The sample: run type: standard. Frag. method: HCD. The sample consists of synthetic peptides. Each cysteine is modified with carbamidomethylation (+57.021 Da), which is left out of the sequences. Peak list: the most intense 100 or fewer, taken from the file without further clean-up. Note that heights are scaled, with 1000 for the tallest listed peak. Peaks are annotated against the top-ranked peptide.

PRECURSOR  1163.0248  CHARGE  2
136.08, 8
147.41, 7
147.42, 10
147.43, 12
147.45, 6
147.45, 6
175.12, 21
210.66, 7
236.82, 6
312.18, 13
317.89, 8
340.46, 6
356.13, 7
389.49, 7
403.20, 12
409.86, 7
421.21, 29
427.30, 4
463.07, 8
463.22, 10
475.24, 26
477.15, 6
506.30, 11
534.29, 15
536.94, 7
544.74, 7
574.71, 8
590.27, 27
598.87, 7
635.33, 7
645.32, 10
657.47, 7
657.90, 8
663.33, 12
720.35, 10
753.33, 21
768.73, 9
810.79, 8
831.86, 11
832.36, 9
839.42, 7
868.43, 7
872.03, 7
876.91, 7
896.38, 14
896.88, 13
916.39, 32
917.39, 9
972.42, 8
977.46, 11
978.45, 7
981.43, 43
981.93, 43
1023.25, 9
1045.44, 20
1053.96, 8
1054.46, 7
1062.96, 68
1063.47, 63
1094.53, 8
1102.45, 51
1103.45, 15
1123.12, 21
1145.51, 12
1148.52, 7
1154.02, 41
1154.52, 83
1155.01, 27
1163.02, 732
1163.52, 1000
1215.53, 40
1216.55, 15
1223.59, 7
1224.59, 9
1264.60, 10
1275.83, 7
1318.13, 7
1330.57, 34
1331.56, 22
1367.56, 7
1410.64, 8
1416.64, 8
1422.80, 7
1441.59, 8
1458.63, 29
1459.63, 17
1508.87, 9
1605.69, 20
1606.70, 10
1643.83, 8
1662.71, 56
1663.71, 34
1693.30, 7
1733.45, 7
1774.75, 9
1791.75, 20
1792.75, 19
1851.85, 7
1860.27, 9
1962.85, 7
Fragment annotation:
  175.12 y1
  312.18 y2
  475.24 y3
  590.27 y4
  753.33 y5
  916.39 y6
  1045.44 y7
  1102.45 y8
  1215.53 y9
  1330.57 y10
  1458.63 y11
  1605.69 y12
  1662.71 y13
  831.86 y13^2
  1791.75 y14
  896.38 y14^2
  981.43 y16^2
  1062.96 y17^2
  421.21 b4
  534.29 b5
  663.33 b6
  720.35 b7
  1223.59 b11
  1441.59 y11-NH3
  1774.75 y14-NH3
  972.42 y16-H2O^2
  1053.96 y17-H2O^2
  403.20 b4-H2O
  645.32 b6-H2O
  977.46 b9-H2O
  978.45 b9-NH3
  506.30 a5
  635.33 a6
  1154.02 parent-H2O^2
  1154.52 parent-NH3^2
  1163.02 parent^2
  463.22 internal YGLE
  136.08 immonium Y
  832.36 y13^2 M+1
  896.88 y14^2 M+1
  917.39 y6 M+1
  981.93 y16^2 M+1
  1054.46 y17-H2O^2 M+1
  1063.47 y17^2 M+1
  1103.45 y8 M+1
  1155.01 parent-NH3^2 M+1
  1163.52 parent^2 M+1
  1224.59 b11 M+1
  1459.63 y11 M+1
  1606.70 y12 M+1
  1663.71 y13 M+1
  1792.75 y14 M+1
Peptide matches:
1) SLYGLEGFQDLGEYYDYHR (confident, 99%)
Mods: none | Formula: C107H145N25O34 | Precursor mass error: -1.5 ppm | Measured neutral mass: 2324.035 Da